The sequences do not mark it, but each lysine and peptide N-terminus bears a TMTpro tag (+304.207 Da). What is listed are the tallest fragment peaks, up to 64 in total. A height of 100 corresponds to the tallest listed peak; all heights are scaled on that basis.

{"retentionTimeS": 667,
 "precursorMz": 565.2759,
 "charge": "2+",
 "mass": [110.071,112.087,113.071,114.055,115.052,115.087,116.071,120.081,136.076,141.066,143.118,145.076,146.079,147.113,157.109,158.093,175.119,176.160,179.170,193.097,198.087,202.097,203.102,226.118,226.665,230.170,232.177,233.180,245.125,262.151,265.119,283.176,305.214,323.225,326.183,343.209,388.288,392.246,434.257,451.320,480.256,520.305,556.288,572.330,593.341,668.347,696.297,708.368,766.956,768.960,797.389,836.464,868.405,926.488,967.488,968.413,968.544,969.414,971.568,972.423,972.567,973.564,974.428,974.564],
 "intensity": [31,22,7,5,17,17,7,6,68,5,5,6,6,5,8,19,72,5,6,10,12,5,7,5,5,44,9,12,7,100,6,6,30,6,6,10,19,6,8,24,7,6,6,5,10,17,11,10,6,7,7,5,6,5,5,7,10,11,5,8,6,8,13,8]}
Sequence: ETSMDSR
Estimated probability: 0.95
Close rivals: none close
Monoisotopic mass: 1128.5406 Da; Precursor error: -2.9 ppm; Matched intensity: 34%; Bond coverage: 3 of 6; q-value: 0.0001; Taxon: Homo sapiens; Precursor neutral mass: 1128.537 Da; Residues the ladder does not order: T2-D5
Fragment ions:
112.087,immonium R-NH3
157.109,y1-H2O
158.093,y1-NH3
175.119,y1
245.125,y2-NH3
262.151,y2
305.214,tag ion
434.257,b1
696.297,y6
868.405,b5

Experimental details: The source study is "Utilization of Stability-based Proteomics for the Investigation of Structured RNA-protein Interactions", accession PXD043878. Taxon: Homo sapiens. Recorded for this sample: strain: LNCaP; material: nuclear lysate. Proteins were subjected to digestion with trypsin. Fragmentation by HCD; spectra measured on Orbitrap Exploris 480.